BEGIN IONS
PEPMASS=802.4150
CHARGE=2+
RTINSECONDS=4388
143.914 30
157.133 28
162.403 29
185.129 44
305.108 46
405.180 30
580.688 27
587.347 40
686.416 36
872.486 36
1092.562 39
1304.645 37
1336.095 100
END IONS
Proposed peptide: ALDPDGYWVEIIGR (highly likely)
Precursor mass error: +7.0 ppm; Species: Sordaria macrospora; Cleavage: one end was not made by the enzyme
Peak annotations: y5 = 587.347; y6 = 686.416; y7 = 872.486; y9 = 1092.562; y11 = 1304.645; b2 = 185.129; a2 = 157.133

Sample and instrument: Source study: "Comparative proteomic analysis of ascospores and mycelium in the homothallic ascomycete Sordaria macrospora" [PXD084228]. In terms of species, the sample is from Sordaria macrospora. Recorded for this sample: genotype: wild type; medium: SWG medium. Enzymatic digestion was performed using trypsin. Recorded with HCD fragmentation (instrument: Q Exactive HF).